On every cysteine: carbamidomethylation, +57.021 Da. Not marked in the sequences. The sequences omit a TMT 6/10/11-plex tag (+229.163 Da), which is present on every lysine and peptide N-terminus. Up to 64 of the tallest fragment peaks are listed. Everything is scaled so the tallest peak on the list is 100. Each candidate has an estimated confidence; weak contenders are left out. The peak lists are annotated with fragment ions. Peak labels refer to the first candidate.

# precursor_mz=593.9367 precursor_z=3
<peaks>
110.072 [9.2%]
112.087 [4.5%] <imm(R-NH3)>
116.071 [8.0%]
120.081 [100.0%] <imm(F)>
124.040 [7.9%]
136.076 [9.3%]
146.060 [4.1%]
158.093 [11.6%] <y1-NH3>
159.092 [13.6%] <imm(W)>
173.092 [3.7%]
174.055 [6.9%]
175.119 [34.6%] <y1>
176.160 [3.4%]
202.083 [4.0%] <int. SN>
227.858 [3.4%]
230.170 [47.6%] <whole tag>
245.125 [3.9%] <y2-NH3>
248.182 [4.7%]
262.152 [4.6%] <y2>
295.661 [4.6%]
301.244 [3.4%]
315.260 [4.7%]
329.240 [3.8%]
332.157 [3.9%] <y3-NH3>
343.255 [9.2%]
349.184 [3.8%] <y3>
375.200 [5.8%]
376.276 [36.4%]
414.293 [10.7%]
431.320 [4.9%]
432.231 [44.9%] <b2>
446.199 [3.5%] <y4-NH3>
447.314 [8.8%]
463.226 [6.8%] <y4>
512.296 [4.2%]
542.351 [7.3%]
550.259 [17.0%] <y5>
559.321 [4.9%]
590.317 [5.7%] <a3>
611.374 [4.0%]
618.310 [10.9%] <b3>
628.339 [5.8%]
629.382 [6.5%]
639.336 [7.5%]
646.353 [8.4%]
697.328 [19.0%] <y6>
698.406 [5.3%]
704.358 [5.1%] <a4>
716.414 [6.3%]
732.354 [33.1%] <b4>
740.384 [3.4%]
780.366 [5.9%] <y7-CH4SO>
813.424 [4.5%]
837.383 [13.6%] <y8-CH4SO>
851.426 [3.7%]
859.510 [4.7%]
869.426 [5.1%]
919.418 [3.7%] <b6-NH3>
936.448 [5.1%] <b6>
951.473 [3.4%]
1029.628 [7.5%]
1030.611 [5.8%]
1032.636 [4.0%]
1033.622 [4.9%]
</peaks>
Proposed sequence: SDWNFGM[Oxidation]FSNSSR (high)
Modifications: oxidation on M7
Elemental formula: C74[13C]4H111N20[15N]O25S
Monoisotopic mass: 1778.7885 Da
Explained intensity: 61%
Bonds covered: 10 of 12
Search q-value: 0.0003
Precursor neutral mass: 1778.788 Da
Order not shown by the fragments: S1-D2, F5-G6

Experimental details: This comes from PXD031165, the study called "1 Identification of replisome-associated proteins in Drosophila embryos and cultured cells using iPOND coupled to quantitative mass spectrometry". The sample material stems from Drosophila melanogaster. Conditions of this sample: extract: iPOND streptavidin pull-down of EdU-labelled nascent chromatin; multiplexed conditions: EdU pulse and thymidine chase replicates. The digest was prepared with trypsin. The peptide ions were fragmented by HCD.